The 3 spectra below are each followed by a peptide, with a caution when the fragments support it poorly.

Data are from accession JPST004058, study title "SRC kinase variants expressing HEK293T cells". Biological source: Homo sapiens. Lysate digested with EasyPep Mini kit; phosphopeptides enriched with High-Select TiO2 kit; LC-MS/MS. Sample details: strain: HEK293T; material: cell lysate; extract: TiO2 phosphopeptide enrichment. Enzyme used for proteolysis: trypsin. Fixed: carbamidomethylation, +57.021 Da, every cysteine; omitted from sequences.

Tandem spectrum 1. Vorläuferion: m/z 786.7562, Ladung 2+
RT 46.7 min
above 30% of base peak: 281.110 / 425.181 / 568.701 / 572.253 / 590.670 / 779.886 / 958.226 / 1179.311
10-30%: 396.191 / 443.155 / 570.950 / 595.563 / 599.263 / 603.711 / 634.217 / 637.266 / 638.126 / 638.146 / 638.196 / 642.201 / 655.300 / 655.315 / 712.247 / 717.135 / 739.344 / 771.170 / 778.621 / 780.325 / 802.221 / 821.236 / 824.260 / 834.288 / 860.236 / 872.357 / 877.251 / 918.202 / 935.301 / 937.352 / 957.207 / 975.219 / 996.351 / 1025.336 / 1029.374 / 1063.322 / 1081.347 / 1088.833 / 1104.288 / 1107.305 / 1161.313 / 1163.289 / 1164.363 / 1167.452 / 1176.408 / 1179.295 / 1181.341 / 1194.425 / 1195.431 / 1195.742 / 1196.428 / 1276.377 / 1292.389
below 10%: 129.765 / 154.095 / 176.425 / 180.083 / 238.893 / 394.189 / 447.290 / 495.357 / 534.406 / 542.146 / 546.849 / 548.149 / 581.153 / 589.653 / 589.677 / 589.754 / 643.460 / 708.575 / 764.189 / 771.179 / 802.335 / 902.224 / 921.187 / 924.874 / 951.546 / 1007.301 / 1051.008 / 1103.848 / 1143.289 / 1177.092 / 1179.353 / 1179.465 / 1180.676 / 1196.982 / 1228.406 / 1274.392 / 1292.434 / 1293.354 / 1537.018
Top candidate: EES(+79.97)DDDM(+15.99)GFGLFD
Certainty: 60%
Neutral mass: 1571.498 Da
What each peak is: {"281.110": "y2", "1179.311": "b10", "975.219": "b8", "771.170": "b6", "1292.389": "b11", "957.207": "b8-H2O", "1161.313": "b10-H2O", "877.251": "b8-H3PO4", "655.315": "y6", "638.126": "b5-H2O", "1194.425": "b11-H3PO4", "1081.347": "b10-H3PO4", "1104.288": "b9-H2O", "918.202": "b7", "802.335": "y7", "1274.392": "b11-H2O", "394.189": "y3"}

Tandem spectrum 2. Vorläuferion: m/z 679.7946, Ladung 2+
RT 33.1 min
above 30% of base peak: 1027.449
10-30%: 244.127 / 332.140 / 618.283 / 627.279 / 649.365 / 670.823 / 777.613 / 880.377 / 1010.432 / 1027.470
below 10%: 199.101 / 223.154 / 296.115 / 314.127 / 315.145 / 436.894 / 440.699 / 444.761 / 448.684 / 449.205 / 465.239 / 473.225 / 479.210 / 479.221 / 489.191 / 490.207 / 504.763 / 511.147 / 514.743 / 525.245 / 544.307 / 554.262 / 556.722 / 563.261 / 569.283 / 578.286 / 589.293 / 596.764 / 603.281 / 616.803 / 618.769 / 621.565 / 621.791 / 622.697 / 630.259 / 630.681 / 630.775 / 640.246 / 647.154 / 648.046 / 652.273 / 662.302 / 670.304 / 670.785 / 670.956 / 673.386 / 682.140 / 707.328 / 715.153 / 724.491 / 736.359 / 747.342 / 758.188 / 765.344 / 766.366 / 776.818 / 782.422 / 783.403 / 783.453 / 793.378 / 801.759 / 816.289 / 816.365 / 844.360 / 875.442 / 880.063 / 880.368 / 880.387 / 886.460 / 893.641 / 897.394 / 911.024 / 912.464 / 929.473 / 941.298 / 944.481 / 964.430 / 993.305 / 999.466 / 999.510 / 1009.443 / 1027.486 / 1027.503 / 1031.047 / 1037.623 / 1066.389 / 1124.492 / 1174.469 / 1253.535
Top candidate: KTS(+79.97)PASLDFPES
Certainty: 80%
Close rivals: KT(+79.97)SPASLDFPES (confidence 10%); KTSPAS(+79.97)LDFPES (confidence 5%)
Same sequence; the site is what is uncertain.
Neutral mass: 1357.575 Da
What each peak is (best match): {"1027.449": "b9", "332.140": "y3", "880.377": "b8", "627.279": "b11^2", "1010.432": "b9-NH3", "618.283": "b11-H2O^2", "670.785": "prec-H2O^2", "465.239": "b9-H3PO4^2", "578.286": "b11-H3PO4^2", "618.769": "b11-NH3^2", "1009.443": "b9-H2O", "440.699": "b8^2", "1124.492": "b10", "747.342": "b7-H2O", "707.328": "y6", "652.273": "b6", "1253.535": "b11", "929.473": "b9-H3PO4", "479.210": "y4", "765.344": "b7"}

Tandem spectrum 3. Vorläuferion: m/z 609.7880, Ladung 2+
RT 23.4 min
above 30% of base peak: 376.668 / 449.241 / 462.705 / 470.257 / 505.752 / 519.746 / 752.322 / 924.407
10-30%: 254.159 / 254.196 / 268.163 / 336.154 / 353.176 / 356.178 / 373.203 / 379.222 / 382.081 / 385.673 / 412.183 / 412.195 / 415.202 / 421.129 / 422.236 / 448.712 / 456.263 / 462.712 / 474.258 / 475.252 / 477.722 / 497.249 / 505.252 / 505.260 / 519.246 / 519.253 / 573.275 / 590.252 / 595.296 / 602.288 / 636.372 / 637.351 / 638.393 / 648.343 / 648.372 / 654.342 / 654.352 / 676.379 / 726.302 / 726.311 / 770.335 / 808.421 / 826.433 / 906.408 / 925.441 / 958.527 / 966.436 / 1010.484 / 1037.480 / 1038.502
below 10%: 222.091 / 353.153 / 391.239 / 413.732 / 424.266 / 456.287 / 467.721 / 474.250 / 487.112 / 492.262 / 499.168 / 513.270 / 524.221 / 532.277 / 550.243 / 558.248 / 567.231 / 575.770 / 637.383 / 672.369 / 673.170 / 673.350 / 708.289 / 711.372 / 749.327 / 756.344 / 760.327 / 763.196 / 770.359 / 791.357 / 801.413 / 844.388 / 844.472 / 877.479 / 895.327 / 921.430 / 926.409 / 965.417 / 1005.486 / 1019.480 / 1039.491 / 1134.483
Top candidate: RPHT(+79.97)PTPGIY
Certainty: 90%
Close rivals: RPHTPT(+79.97)PGIY (confidence 5%)
Same sequence; the site is what is uncertain.
Neutral mass: 1217.561 Da
What each peak is (best match): {"752.322": "b6-H2O", "924.407": "b8", "449.241": "y4", "470.257": "b9-H3PO4^2", "376.668": "b6-H2O^2", "462.705": "b8^2", "254.159": "b2", "770.335": "b6", "474.258": "b4-H3PO4", "373.203": "b3-H2O", "826.433": "b8-H3PO4", "1037.480": "b9", "385.673": "b6^2", "906.408": "b8-H2O", "519.253": "b9^2", "672.369": "b6-H3PO4", "532.277": "y5-H2O", "1019.480": "b9-H2O", "965.417": "y8"}